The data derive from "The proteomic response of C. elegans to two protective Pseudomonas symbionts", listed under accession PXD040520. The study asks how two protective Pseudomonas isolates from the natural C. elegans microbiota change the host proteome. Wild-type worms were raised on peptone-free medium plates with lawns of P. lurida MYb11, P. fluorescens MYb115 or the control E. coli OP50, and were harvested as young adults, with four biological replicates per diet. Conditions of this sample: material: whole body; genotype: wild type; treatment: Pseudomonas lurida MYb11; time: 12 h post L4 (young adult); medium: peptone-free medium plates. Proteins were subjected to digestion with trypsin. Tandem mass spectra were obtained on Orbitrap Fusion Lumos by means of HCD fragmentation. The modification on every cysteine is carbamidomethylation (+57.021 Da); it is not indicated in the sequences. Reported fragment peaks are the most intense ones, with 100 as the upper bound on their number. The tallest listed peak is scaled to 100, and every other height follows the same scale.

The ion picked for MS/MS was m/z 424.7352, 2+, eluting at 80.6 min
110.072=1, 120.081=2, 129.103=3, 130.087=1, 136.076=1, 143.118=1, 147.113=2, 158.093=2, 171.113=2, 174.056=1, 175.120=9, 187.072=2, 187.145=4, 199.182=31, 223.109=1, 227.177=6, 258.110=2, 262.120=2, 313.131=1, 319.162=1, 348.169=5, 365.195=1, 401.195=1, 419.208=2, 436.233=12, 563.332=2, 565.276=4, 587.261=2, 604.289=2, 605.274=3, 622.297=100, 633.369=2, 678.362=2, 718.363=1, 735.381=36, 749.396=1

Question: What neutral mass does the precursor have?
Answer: 847.456 Da, i.e. (m/z − 1.00728) × 2.

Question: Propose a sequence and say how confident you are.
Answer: ILGEAW(+3.99)R
ID confidence: 0.90

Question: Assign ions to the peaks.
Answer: 143.118 (int. LG-CO) | 158.093 (y1-NH3) | 171.113 (int. LG) | 175.120 (y1) | 187.072 (int. GE) | 199.182 (a2) | 227.177 (b2) | 258.110 (int. GEA) | 262.120 (int. AW(+3.99)) | 348.169 (y2-NH3) | 365.195 (y2) | 419.208 (y3-NH3) | 436.233 (y3) | 565.276 (y4) | 604.289 (y5-H2O) | 605.274 (y5-NH3) | 622.297 (y5) | 735.381 (y6)

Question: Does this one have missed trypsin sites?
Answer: Missed sites: 0.

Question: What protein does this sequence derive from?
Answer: Up-regulated in Daf-2 domain-containing protein (pud-2.1, G5EBF3), residues 98 to 104.